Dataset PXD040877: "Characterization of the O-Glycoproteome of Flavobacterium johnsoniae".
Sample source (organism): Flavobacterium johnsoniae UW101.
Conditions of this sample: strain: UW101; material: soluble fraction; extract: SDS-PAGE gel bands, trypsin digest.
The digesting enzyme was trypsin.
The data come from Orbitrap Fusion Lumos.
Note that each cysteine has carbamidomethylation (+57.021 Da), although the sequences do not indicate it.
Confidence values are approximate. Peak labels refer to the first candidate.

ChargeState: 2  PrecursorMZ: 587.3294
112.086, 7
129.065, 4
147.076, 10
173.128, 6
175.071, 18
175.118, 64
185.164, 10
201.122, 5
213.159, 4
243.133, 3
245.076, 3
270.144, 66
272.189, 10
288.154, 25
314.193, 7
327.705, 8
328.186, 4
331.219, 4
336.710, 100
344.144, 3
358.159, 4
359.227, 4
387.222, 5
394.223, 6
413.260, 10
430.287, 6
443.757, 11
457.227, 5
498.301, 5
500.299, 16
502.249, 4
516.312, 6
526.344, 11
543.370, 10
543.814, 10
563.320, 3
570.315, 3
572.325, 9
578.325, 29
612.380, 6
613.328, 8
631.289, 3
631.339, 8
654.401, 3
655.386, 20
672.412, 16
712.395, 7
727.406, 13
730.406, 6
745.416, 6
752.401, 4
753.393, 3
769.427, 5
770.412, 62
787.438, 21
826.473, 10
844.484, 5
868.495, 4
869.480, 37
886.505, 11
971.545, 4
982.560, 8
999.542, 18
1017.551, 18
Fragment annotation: 175.118 [y1] | 331.219 [y2] | 430.287 [y3] | 543.370 [y4] | 672.412 [y5] | 336.710 [y5++] | 787.438 [y6] | 394.223 [y6++] | 886.505 [y7] | 443.757 [y7++] | 500.299 [y8++] | 543.814 [y9++] | 175.071 [b2] | 288.154 [b3] | 387.222 [b4] | 502.249 [b5] | 631.289 [b6] | 999.542 [b9] | 314.193 [y2-NH3] | 413.260 [y3-NH3] | 526.344 [y4-NH3] | 654.401 [y5-H2O] | 655.386 [y5-NH3] | 327.705 [y5-H2O++] | 769.427 [y6-H2O] | 770.412 [y6-NH3] | 868.495 [y7-H2O] | 869.480 [y7-NH3] | 982.560 [y8-NH3] | 270.144 [b3-H2O] | 147.076 [a2] | 359.227 [a4] | 971.545 [a9] | 578.325 [prec-H2O++] | 173.128 [int(SL-CO)] | 185.164 [int(LV-CO)] | 201.122 [int(SL)] | 213.159 [int(LV)] | 243.133 [int(EL)] | 245.076 [int(DE)] | 328.186 [int(LVD)] | 344.144 [int(VDE)] | 358.159 [int(DEL)] | 457.227 [int(LVDE)] | 498.301 [int(ELVR)] | 112.086 [R-NH3 immonium]
Proposed peptide: SSLVDELVRR, 99%
Modifications: none
Formula: C49H88N16O17
Precursor error: -6.0 ppm
Bond coverage: 9 of 9
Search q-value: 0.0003
Observed mass: 1172.644 Da
Order taken from the database: none